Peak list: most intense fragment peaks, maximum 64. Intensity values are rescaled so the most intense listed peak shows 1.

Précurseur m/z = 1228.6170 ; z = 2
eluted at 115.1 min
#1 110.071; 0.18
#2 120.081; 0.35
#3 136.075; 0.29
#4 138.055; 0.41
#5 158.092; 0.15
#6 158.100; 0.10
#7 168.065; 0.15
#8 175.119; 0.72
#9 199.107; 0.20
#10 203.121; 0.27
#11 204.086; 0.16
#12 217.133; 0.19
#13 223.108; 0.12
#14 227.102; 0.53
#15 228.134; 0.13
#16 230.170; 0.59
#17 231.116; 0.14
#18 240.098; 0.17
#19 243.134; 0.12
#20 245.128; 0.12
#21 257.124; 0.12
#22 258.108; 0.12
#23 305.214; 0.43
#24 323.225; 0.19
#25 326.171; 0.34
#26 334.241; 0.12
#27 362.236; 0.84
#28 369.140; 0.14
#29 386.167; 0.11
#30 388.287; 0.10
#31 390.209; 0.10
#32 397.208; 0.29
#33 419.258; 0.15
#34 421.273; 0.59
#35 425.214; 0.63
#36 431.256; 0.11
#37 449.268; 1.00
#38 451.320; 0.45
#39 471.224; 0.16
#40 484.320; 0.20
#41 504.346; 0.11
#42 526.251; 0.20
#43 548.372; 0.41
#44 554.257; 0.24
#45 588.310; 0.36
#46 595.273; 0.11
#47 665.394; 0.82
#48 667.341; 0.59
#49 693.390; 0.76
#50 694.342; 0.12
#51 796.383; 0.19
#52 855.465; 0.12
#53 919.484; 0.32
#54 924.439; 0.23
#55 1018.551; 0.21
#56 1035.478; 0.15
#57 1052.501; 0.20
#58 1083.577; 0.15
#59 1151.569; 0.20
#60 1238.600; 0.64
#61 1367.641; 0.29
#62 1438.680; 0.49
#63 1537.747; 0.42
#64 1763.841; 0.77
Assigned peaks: y1 (175.119), y3 (425.214), y4 (554.257), y5 (667.341), y6 (796.383), y7 (924.439), y8 (1052.501), y9 (1151.569), y10 (1238.600), y11 (1367.641), y12 (1438.680), y13 (1537.747), y15 (1763.841), b1 (362.236), b2 (449.268), b4 (693.390), b6 (919.484), b7 (1018.551), y1-NH3 (158.092), y8-NH3 (1035.478), b2-H2O (431.256), a1 (334.241), a2 (421.273), a4 (665.394), internal PE-CO (199.107), internal PF-CO (217.133), internal PE (227.102), internal VQ (228.134), internal QE-H2O (240.098), internal EL (243.134), internal PF (245.128), internal QQ (257.124), internal QE (258.108), internal PEV (326.171), internal QQE (386.167), internal PEVA (397.208), internal PFPE (471.224), internal PEVAE (526.251), immonium F (120.081), immonium Y (136.075), whole tag (305.214)
Peptide call: (tmtpro)-GSPFPEVAESVQQELESYR
Conf.: confident
Close rivals: none close
Formula: C102[13C]7H167N25[15N]2O37 | Theoretical neutral mass: 2455.2192 Da | Bond coverage: 15 of 18 | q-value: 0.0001 | Protein's organism: Mus musculus | Neutral mass: 2455.219 Da | Residues whose order the peaks leave open: P3-F4, P5-E6, S17-Y18

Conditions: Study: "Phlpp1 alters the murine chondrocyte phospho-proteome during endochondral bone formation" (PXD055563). The sample under study is from Mus musculus. Sample details: material: chondrocytes; extract: total protein (unenriched); fraction: 08. Enzyme: trypsin. What were the spectra measured on? Orbitrap Fusion Lumos.